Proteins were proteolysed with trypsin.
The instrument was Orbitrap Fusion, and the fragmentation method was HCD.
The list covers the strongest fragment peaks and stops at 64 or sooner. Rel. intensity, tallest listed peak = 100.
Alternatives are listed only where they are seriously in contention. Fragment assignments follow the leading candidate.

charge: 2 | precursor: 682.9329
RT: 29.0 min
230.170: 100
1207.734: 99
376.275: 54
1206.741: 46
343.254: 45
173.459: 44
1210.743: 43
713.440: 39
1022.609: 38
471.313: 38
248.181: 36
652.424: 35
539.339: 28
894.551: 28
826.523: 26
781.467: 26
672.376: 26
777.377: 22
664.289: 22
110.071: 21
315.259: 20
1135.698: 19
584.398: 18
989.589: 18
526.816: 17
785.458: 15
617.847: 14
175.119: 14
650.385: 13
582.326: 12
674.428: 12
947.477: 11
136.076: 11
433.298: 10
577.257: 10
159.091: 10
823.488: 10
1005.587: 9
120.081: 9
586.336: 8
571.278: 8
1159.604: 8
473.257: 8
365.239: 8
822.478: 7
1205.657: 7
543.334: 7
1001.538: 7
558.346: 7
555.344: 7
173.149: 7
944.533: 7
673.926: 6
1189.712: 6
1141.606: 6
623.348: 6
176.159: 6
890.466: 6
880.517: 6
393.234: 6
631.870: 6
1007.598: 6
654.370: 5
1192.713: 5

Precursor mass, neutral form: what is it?
1363.851 Da, the result of (m/z minus 1.00728) times 2.

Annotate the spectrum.
136.076 (Imm-Y), 230.170 (intact tag), 315.259 (a1), 343.254 (b1), 376.275 (y1), 471.313 (b2), 539.339 (y2), 584.398 (b3), 652.424 (y3), 673.926 (prec-H2O^2), 713.440 (b4), 781.467 (y4), 826.523 (b5), 894.551 (y5), 989.589 (b6), 1005.587 (y6-NH3), 1022.609 (y6)

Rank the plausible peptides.
  [TMT6plex]-LQLELYK[TMT6plex] (0.99)
Probable second peptide in the scan: [TMT6plex]-EALELTDTGLLSGSEER (3+), giving 175.119 (y1), 543.334 (b3), 577.257 (y5), 664.289 (y6), 672.376 (b4), 777.377 (y7), 785.458 (b5), 947.477 (y9), 1001.538 (b7), 1159.604 (b9)